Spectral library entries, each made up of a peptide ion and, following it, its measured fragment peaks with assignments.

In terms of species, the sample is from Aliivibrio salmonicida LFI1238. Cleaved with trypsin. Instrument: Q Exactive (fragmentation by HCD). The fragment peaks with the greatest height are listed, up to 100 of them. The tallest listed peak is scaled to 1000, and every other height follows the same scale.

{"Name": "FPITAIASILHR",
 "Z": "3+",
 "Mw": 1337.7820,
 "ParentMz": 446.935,
 "peakList": [[103.055, 35], [110.072, 234, "imm(H)"], [120.081, 1000, "imm(F)"], [120.085, 11], [129.102, 46], [130.065, 108], [136.076, 26], [142.123, 21], [145.097, 75, "int. TA-CO"], [147.113, 31], [149.023, 36], [149.045, 37], [156.077, 181], [156.593, 35, "y2 2+"], [157.134, 103, "int. AI-CO"], [158.092, 34, "y1-NH3"], [159.076, 20, "int. AS"], [159.092, 68], [166.061, 23], [167.056, 32], [170.060, 31], [173.092, 120, "int. TA"], [173.128, 100, "int. SI-CO"], [175.119, 391, "y1"], [183.149, 330, "int. PI-CO"], [185.128, 92, "int. AI"], [185.165, 25], [187.144, 53, "int. IT-CO"], [197.128, 65, "int. IT-H2O"], [199.180, 30], [201.123, 36, "int. SI"], [211.144, 132, "int. PI"], [213.098, 52], [213.135, 101, "y3 2+"], [215.139, 51, "int. IT"], [217.133, 138, "a2"], [219.149, 26], [223.064, 60], [223.155, 39, "int. LH-CO"], [225.043, 26], [232.112, 22], [244.112, 29], [245.128, 97, "b2"], [251.150, 94, "int. LH"], [252.145, 23], [268.165, 75, "int. ITA-H2O"], [269.677, 29, "y4 2+"], [270.119, 60], [277.141, 17], [286.176, 86, "int. ITA"], [294.167, 20, "y2-H2O"], [294.181, 81, "int. PIT-H2O"], [295.151, 58, "y2-NH3"], [312.178, 228, "y2"], [312.193, 77, "int. PIT"], [339.203, 33], [341.156, 49], [342.018, 26], [343.017, 22], [348.711, 40, "y6 2+"], [358.214, 23, "b3"], [359.028, 83], [360.028, 122], [361.025, 105], [364.236, 14, "int. ILH"], [365.218, 44], [383.228, 138, "int. PITA"], [390.225, 16], [391.908, 19], [396.248, 16, "y7-H2O 2+"], [398.245, 20], [405.253, 40, "y7 2+"], [408.234, 21, "y3-NH3"], [412.193, 54], [425.262, 381, "y3"], [440.772, 16, "y8 2+"], [441.248, 21, "b4-H2O"], [454.267, 17], [459.261, 19, "b4"], [468.319, 19], [478.276, 30], [491.295, 53, "y9 2+"], [496.312, 55, "int. PITAI"], [502.303, 37, "a5"], [512.287, 32, "b5-H2O"], [525.278, 34], [530.298, 63, "b5"], [538.346, 123, "y4"], [547.837, 22, "y10 2+"], [567.350, 24, "int. PITAIA"], [625.378, 293, "y5"], [636.365, 34], [643.382, 47, "b6"], [664.356, 35], [678.403, 19, "y6-H2O"], [696.414, 310, "y6"], [783.438, 19, "b8-H2O"], [809.499, 67, "y7"], [880.537, 66, "y8"], [981.583, 73, "y9"]]}
Estimated confidence: 99%

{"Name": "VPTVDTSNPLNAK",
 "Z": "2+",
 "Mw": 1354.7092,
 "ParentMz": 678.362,
 "peakList": [[98.060, 91], [101.071, 72], [102.055, 90], [110.072, 633], [116.071, 52], [120.081, 447], [126.055, 107], [126.091, 52], [129.102, 883, "y1-H2O"], [130.065, 214], [130.086, 282, "y1-NH3"], [132.081, 55], [136.076, 569], [147.113, 593, "y1"], [155.118, 88], [156.077, 75], [158.092, 53, "int. NA-CO"], [159.077, 141], [159.092, 677], [166.061, 124], [169.097, 64], [169.133, 1000, "a2"], [171.113, 688, "int. PT-CO"], [173.092, 88], [173.128, 466], [175.119, 207], [178.049, 89], [181.097, 584, "int. PT-H2O"], [183.113, 151], [183.149, 114, "int. PL-CO"], [184.071, 52], [186.087, 54, "int. NA"], [186.123, 54], [187.071, 177], [195.088, 51], [197.071, 133], [197.128, 811, "b2"], [199.108, 903, "int. PT"], [200.139, 82, "y2-H2O"], [201.123, 212, "y2-NH3"], [204.134, 85], [211.144, 84, "int. PL"], [212.066, 67], [217.082, 71, "int. DT"], [218.150, 447, "y2"], [226.155, 55], [228.134, 65, "int. LN"], [229.093, 91], [229.118, 71], [235.118, 107], [254.150, 159], [257.139, 60], [266.161, 120], [268.107, 91], [270.144, 76], [270.181, 56, "a3"], [280.165, 595, "b3-H2O"], [283.143, 56], [284.171, 238], [285.134, 215], [298.140, 55, "int. TVD-H2O"], [298.176, 547, "b3"], [315.166, 214, "y3-NH3"], [316.151, 224, "int. TVD"], [325.186, 301, "int. NPL"], [325.222, 64], [332.192, 507, "y3"], [351.238, 83], [369.249, 165, "a4"], [379.234, 78, "b4-H2O"], [396.224, 131, "int. PLNA"], [397.244, 91, "b4"], [398.239, 102], [413.203, 383, "int. PTVD"], [496.239, 84], [512.270, 73, "b5"], [514.250, 76, "int. PTVDT"], [525.301, 101, "y5-NH3"], [542.329, 780, "y5"], [571.296, 55, "y11-H2O 2+"], [579.286, 114], [596.314, 134], [597.298, 119], [598.269, 85], [619.822, 138, "y12-H2O 2+"], [620.816, 57], [628.827, 564, "y12 2+"], [639.346, 62, "y6-NH3"], [656.371, 166, "y6"], [697.315, 66], [715.325, 98], [743.404, 292, "y7"], [814.393, 141, "b8"], [844.452, 367, "y8"], [907.439, 54], [941.384, 65], [959.478, 775, "y9"], [1058.547, 438, "y10"], [1159.596, 404, "y11"], [1169.573, 68]]}
Estimated confidence: 99%